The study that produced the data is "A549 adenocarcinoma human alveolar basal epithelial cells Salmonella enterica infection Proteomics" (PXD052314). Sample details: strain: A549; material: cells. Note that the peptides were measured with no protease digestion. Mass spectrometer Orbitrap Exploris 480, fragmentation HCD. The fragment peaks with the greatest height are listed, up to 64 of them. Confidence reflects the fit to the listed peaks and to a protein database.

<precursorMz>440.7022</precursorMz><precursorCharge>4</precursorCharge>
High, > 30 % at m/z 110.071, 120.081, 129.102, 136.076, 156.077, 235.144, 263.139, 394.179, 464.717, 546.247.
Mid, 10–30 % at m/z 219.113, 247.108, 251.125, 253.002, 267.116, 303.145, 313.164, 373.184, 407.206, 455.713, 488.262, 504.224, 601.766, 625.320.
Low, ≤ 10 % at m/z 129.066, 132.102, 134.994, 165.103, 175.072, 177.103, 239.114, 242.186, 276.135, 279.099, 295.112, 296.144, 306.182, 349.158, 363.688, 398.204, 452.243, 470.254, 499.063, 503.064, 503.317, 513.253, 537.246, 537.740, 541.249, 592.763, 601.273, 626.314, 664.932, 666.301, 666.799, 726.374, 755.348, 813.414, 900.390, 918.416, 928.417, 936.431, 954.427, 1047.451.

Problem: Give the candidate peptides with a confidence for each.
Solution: VYMFQYDSTHGKFH
Conf.: almost certain

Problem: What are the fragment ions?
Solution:
m/z 136.076: imm Y
m/z 263.139: b2
m/z 120.081: imm F
m/z 156.077: y1
m/z 235.144: a2
m/z 464.717: y8++
m/z 110.071: imm H
m/z 394.179: b3
m/z 546.247: y9++
m/z 488.262: y4
m/z 601.766: y10-NH3++
m/z 407.206: y7++
m/z 313.164: y5++
m/z 625.320: y5
m/z 303.145: y2
m/z 267.116: int. YM-CO
m/z 455.713: y8-H2O++
m/z 363.688: y6++
m/z 541.249: b4
m/z 513.253: a4
m/z 537.246: y9-H2O++
m/z 279.099: int. YD
m/z 276.135: int. FQ
m/z 470.254: y4-H2O
m/z 726.374: y6
m/z 295.112: int. YM
m/z 537.740: y9-NH3++
m/z 601.273: y10-H2O++
m/z 239.114: int. TH

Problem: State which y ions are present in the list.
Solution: y1, y2, y4, y5, y6, y7, y8 and y9.

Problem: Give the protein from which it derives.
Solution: Glyceraldehyde-3-phosphate dehydrogenase (GAPDH, P04406, Homo sapiens), residues 44 to 57.